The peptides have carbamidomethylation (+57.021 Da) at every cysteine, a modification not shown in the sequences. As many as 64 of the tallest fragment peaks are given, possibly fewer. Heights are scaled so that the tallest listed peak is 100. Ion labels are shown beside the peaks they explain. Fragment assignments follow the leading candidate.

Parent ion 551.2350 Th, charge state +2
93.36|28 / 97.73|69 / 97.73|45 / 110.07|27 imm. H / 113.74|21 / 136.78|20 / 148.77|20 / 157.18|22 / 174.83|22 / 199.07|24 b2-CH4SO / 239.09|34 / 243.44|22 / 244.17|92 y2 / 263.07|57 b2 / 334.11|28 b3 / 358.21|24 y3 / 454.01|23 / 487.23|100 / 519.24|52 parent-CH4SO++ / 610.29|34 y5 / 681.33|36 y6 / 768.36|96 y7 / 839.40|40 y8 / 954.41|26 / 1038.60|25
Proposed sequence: M(ox)DASAHDNPK
Probability correct: 0.99
Formula: C43H68N14O18S
Monoisotopic mass: 1100.4557 Da
Precursor error: -0.2 ppm
Bonds covered: 6 of 9
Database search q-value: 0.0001
Protein: WD repeat-containing protein 47 (Wdr47, Q8CGF6)
Residues: 640-649
Species: Mus musculus
Residues whose order the peaks leave open: M1-D2, H6-D7, P9-K10

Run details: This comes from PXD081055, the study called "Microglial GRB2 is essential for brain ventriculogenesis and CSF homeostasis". Sample: Mus musculus. Cleavage enzyme: trypsin. Instrument and fragmentation method: Q Exactive Plus, HCD.